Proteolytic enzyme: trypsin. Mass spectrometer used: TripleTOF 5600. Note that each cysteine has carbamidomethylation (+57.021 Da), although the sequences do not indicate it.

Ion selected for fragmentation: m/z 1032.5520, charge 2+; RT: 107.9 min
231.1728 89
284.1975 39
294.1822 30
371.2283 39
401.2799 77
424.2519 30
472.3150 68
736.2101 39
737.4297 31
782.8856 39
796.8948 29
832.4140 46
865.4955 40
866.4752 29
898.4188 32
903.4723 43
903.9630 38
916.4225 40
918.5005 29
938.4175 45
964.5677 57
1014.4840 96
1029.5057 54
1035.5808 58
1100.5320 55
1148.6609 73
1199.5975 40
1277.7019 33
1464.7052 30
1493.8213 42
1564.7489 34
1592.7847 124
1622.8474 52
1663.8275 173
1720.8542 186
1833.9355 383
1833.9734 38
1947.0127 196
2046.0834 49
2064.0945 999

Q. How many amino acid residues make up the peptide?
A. It contains 21 residues.

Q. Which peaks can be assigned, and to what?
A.
2064.09,parent
1833.94,b19
1947.01,b20
1720.85,b18
1663.83,b17
1592.78,b16
231.17,y2
401.28,y4
1148.66,y12
472.32,y5
1035.58,y11
964.57,y10
1100.53,b11
1029.51,b10
1622.85,y16
832.41,b17++
1493.82,y15
1199.60,b12
916.42,b9
865.50,y9
371.23,b4
284.20,int(LAV)
1277.70,y13
898.42,b9-H2O
737.43,y8
424.25,b5-H2O
1464.71,b14
796.89,b16++

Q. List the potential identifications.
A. GVITAEDTELAVQHGAAGIIV [very high, 99%]